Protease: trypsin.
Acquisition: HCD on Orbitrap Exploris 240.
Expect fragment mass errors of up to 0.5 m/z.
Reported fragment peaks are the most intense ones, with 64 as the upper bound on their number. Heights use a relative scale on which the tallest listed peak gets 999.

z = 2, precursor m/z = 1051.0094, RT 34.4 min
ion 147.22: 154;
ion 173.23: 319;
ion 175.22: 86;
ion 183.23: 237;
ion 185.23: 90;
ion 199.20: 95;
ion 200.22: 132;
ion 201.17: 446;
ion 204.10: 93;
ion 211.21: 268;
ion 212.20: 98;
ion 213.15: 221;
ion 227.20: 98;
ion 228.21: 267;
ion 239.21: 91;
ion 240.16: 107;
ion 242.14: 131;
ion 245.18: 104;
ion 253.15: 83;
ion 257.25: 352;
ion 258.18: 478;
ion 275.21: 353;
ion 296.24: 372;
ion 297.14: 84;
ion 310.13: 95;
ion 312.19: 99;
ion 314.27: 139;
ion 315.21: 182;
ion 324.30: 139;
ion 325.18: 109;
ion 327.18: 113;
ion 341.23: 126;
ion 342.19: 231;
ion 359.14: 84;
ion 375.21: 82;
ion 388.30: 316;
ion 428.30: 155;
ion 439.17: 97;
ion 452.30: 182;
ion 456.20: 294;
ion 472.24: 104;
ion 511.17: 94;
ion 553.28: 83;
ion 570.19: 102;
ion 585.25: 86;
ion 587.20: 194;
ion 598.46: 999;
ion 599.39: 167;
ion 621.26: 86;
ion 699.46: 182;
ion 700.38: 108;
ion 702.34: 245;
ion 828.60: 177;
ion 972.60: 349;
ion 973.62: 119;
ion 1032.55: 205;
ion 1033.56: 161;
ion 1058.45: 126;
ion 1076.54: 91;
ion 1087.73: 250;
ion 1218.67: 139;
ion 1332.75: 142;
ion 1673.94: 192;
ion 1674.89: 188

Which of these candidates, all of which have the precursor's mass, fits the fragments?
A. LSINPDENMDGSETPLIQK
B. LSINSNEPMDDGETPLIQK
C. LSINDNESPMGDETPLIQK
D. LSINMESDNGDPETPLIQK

LSINPDENMDGSETPLIQK, candidate A.

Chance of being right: 0.99
What each peak is:
  147.22 y1
  173.23 a2
  183.23 b2-H2O
  201.17 b2
  257.25 y2-H2O
  258.18 y2-NH3
  275.21 y2
  296.24 b3-H2O
  314.27 b3
  388.30 y3
  428.30 b4
  598.46 y5
  599.39 y5 M+1
  699.46 y6
  700.38 y6 M+1
  828.60 y7
  972.60 y9
  973.62 y9 M+1
  1087.73 y10
  1218.67 y11
  1332.75 y12
  1673.94 y15
  1674.89 y15 M+1